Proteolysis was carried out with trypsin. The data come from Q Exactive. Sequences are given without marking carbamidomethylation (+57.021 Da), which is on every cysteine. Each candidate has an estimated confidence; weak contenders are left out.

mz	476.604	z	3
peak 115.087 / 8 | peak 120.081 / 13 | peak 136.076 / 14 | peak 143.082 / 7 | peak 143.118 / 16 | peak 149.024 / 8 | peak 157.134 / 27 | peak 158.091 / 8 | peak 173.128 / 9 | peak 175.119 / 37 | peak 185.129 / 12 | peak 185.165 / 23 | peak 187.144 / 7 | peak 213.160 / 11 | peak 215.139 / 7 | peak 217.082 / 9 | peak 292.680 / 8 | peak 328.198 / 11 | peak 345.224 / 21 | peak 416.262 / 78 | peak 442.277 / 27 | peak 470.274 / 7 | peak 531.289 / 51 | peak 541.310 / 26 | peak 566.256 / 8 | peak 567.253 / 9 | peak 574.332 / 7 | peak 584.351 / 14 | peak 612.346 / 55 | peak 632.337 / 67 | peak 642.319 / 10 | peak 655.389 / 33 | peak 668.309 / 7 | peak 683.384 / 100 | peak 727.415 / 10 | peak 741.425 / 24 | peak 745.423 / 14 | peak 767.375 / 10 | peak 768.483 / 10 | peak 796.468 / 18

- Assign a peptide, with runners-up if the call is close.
  AREIAAALTDAGLR
Conf.: very strong, 99%
Lower-ranked matches: -

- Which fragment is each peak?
  b7 = 683.384, y4 = 416.262, y6 = 632.337, b6 = 612.346, y5 = 531.289, y1 = 175.119, a7 = 655.389, internal-IA-CO = 157.134, a4 = 442.277, b5 = 541.310, y3 = 345.224, b8 = 796.468, y7 = 745.423, a6 = 584.351, internal-IA = 185.129, y3-NH3 = 328.198, y7-H2O = 727.415, internal-TD = 217.082, internal-AA-CO = 115.087, y1-NH3 = 158.091, internal-AA = 143.082, internal-LT = 215.139, b4 = 470.274, internal-LT-CO = 187.144

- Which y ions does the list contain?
  y1, y3, y4, y5, y6 and y7.

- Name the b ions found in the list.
  b4, b5, b6, b7 and b8.

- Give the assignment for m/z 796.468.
  The signal at m/z 796.468 corresponds to b8, namely the first 8 residues (AREIAAAL), charge 1+.